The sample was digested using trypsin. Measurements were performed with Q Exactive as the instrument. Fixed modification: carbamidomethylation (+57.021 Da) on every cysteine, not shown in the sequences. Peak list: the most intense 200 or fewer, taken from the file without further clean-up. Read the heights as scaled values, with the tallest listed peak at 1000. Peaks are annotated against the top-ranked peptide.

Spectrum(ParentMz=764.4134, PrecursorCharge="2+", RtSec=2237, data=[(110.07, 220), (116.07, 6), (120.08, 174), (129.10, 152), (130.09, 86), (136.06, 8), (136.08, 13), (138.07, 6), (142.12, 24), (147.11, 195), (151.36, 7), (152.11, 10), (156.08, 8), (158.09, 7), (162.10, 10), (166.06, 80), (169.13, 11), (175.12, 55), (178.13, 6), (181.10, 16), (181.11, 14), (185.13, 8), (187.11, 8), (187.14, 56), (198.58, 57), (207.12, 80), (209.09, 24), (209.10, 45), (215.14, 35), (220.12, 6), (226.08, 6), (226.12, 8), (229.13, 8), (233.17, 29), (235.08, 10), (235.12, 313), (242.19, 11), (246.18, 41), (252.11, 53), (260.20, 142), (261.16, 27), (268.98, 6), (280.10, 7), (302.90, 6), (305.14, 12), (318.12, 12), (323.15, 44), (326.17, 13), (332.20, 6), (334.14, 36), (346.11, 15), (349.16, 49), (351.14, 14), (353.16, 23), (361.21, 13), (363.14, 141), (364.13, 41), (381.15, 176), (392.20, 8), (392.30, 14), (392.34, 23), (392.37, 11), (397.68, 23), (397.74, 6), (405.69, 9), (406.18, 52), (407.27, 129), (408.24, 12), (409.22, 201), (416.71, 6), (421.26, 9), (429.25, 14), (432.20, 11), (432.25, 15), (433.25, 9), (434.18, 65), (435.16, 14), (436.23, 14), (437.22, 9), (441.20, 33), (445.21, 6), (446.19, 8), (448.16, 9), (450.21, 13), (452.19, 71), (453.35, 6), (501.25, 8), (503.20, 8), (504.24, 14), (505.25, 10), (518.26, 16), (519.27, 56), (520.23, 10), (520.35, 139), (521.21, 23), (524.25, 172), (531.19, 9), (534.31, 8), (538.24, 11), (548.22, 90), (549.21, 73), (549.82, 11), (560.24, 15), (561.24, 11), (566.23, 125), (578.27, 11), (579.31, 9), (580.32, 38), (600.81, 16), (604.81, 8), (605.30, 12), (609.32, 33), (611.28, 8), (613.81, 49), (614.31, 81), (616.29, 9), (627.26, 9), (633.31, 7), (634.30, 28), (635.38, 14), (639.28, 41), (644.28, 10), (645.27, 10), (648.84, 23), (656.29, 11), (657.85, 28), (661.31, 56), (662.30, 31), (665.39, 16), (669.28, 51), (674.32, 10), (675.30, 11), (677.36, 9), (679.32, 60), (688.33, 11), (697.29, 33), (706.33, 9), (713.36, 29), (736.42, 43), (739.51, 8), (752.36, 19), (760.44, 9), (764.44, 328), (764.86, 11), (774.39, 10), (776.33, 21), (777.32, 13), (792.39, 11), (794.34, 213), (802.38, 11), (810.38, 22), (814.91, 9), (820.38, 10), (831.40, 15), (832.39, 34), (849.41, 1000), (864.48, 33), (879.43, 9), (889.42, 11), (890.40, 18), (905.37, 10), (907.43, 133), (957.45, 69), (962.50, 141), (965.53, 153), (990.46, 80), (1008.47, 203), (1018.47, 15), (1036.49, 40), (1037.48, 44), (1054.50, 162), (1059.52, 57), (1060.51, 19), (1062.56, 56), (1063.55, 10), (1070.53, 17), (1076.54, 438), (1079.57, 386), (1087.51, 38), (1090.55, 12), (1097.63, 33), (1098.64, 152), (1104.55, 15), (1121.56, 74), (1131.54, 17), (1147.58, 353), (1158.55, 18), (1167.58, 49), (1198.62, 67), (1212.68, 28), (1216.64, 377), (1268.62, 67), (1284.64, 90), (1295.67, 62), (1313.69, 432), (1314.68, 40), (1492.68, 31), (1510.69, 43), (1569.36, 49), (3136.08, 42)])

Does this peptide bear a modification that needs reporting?
Nope.

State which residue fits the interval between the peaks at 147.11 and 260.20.
The gap equals 113.09 and corresponds to leucine or isoleucine (L/I), which has a residue mass of 113.08.

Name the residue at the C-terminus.
Lysine, i.e. K.

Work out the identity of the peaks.
110.07 is immonium H; 120.08 is immonium F; 129.10 is y(1)-H2O; 130.09 is y(1)-NH3; 147.11 is y(1); 187.14 is a(2); 215.14 is b(2); 242.19 is y(2)-H2O; 260.20 is y(2); 349.16 is int PHN; 353.16 is int HNT; 407.27 is y(3); 446.19 is int TQTD; 450.21 is int TPHN; 520.35 is y(4); 578.27 is int PHNTQ; 635.38 is y(5); 648.84 is y(11)-NH3(2+); 736.42 is y(6); 774.39 is b(7)-H2O; 792.39 is b(7); 864.48 is y(7); 965.53 is y(8); 990.46 is b(9)-H2O; 1008.47 is b(9); 1062.56 is y(9)-NH3; 1079.57 is y(9); 1121.56 is b(10); 1198.62 is y(10)-H2O; 1216.64 is y(10); 1268.62 is b(11); 1295.67 is y(11)-H2O; 1313.69 is y(11); 1314.68 is y(11) M+1

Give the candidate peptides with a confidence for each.
- LTPHNTQTDIFIK (confidence 98%)
Another precursor seems to contribute: ENHANIPLDDYAR [z=2] - 175.12 is y(1); 381.15 is b(3); 409.22 is y(3); 452.19 is b(4); 524.25 is y(4); 566.23 is b(5); 639.28 is y(5); 679.32 is b(6); 752.36 is y(6); 849.41 is y(7); 962.50 is y(8); 1076.54 is y(9); 1147.58 is y(10); 1284.64 is y(11)